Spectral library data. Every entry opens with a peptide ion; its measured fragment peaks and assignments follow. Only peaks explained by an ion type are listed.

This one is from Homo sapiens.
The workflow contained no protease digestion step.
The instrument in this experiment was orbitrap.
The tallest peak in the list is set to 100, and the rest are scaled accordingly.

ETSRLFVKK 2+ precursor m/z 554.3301
84.0815 15 immonium K-NH3
101.1077 2 immonium K
120.0813 2 immonium F
129.1026 41 y1-H2O
130.0865 12 y1-NH3
147.1132 19 y1
257.1970 3 y2-H2O
275.2083 8 y2
374.2771 1 y3
474.2328 2 b4
489.8088 2 y8++
569.3050 1 b5-H2O
587.3146 2 b5
706.3900 4 a6
716.3733 2 b6-H2O
734.3836 13 b6
805.4576 17 a7
815.4399 7 b7-H2O
833.4517 33 b7
877.5595 2 y7
943.5358 4 b8-H2O
961.5527 43 b8
1107.6555 100 p
How sure: 0.99

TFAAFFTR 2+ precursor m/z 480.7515
74.0609 17 a1
120.0810 25 immonium F
175.1189 7 y1
191.1177 2 internal FA-CO
219.1127 5 internal FA
221.1290 100 a2
249.1239 25 b2
259.1382 2 y2-NH3
290.1490 2 internal FAA
320.1591 8 b3
570.3034 16 y4
641.3411 26 y5
712.3775 79 y6
859.4470 2 y7
How sure: 0.99

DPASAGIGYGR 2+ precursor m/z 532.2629
86.0973 16 immonium L/I
136.0762 26 immonium Y
141.1027 7 internal PA-CO
159.0769 5 internal AS
169.0977 9 internal PA
175.1193 15 y1
185.0923 34 a2
198.0880 5 internal SAG-H2O
213.0870 40 b2
216.0981 12 internal SAG
228.1346 7 internal GIG
232.1405 5 y2
256.1282 5 a3
266.1141 12 b3-H2O
284.1246 35 b3
353.1463 19 b4-H2O
371.1568 10 b4
424.1843 10 b5-H2O
452.2260 35 y4
499.2141 7 b6
565.3110 10 y5
622.3312 77 y6
693.3693 63 y7
780.4012 100 y8
833.4238 5 y9-H2O
834.4144 9 y9-NH3
851.4363 48 y9
930.4781 7 y10-H2O
948.4919 13 y10
How sure: 0.99

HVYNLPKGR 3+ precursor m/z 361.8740
86.0972 100 immonium L/I
110.0717 85 immonium H
112.0872 6 immonium R-NH3
136.0760 25 immonium Y
175.1194 18 y1
209.1398 29 a2
232.1407 11 y2
237.1349 26 b2
360.2366 21 y3
400.2007 4 b3
457.2893 36 y4
514.2416 17 b4
570.3682 6 y5
How sure: 0.99

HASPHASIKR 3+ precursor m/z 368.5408
84.0814 3 immonium K-NH3
86.0973 4 immonium L/I
110.0718 100 immonium H
131.0815 1 internal AS-CO
159.0763 2 internal AS
175.1194 18 y1
181.1089 4 a2
207.1240 2 internal PH-CO
209.1036 10 b2
235.1203 3 internal PH
252.1681 1 y4++
278.1243 2 b3-H2O
286.1872 2 y2-NH3
287.6871 2 y5++
296.1357 7 b3
303.2136 3 y2
335.6569 3 b7-H2O++
344.6611 4 b7++
375.1779 2 b4-H2O
393.1893 9 b4
416.3004 4 y3
486.3054 2 y4-NH3
502.2499 32 a5
503.3303 26 y4
530.2493 44 b5
556.3571 3 y5-H2O
557.3367 2 y5-NH3
574.3678 44 y5
601.2862 7 b6
711.4257 23 y6
790.4628 1 y7-H2O
808.4807 18 y7
895.5146 4 y8
948.5358 4 y9-H2O
966.5524 7 y9
1103.6080 63 p
How sure: 0.99

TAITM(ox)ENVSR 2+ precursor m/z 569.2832
84.0451 2 immonium E-H2O
86.0972 55 immonium L/I
145.0973 26 a2
173.0924 40 b2
175.1192 5 y1
187.1440 5 internal IT-CO
215.1395 7 internal IT
249.0906 3 internal TM(ox)
262.1511 8 y2
268.1664 1 b3-H2O
286.1761 6 b3
361.2199 3 y3
369.2164 2 b4-H2O
387.2242 2 b4
475.2642 10 y4
586.2982 2 y5-H2O
604.3060 26 y5
687.3427 15 y6-CH4SO
751.3425 33 y6
788.3906 62 y7-CH4SO
834.3783 8 y7-H2O
852.3879 100 y7
901.4729 20 y8-CH4SO
947.4707 9 y8-H2O
965.4728 28 y8
1018.4977 1 y9-H2O
How sure: 0.99